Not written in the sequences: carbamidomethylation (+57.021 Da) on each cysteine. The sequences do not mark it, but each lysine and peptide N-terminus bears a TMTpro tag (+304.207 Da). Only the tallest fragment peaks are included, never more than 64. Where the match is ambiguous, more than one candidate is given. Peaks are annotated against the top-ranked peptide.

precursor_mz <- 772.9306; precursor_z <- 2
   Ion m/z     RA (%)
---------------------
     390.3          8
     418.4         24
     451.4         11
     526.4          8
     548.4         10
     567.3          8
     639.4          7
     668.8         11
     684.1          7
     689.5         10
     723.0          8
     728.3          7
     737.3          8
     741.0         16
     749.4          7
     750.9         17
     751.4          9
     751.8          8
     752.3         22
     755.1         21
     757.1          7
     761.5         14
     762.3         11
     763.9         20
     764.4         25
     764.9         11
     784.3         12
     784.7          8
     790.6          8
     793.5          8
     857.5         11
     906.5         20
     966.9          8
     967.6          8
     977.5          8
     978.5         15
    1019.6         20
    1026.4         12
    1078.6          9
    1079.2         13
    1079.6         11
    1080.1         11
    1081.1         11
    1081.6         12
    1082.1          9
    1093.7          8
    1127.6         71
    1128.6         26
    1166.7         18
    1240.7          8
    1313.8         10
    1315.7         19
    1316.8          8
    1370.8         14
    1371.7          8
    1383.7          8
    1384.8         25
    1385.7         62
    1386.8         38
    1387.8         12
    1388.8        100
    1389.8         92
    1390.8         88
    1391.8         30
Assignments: 526.4: y_4+, 639.4: y_5+, 1026.4: y_8+, 1127.6: y_9+, 418.4: b_1+, 793.5: b_4+, 906.5: b_5+, 1019.6: b_6+, 1166.7: b_7+, 1313.8: b_8+, 1370.8: b_9+, 390.3: a_1+, 763.9: p-H2O++, 1128.6: y_9+ iso1, 1371.7: b_9+ iso1
Hits:
- ITNCILFFGR (prob. 99%)
Formula: C65[13C]7H114N16[15N]2O17S
Precursor error: -2.5 ppm
Matched intensity: 23%
Backbone bonds with an ion: 8 of 9
From protein: Plasminogen activator inhibitor 2 (SERPINB2, P05120)
Residues: 402-411
Protein's organism: Homo sapiens
Precursor neutral mass: 1543.847 Da
Residues whose order the peaks leave open: N3-C4

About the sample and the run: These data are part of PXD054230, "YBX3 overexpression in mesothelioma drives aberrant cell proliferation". Sample origin: Homo sapiens. Conditions of this sample: material: cultured cells; mixed conditions: mesothelioma patient-derived cell lines 7T, 8T, 13T and healthy primary control cells. Cleaved with trypsin. Fragment spectra were generated by CID and measured on Orbitrap Fusion Lumos. Fragment masses are of low resolution, good to about 0.5 m/z.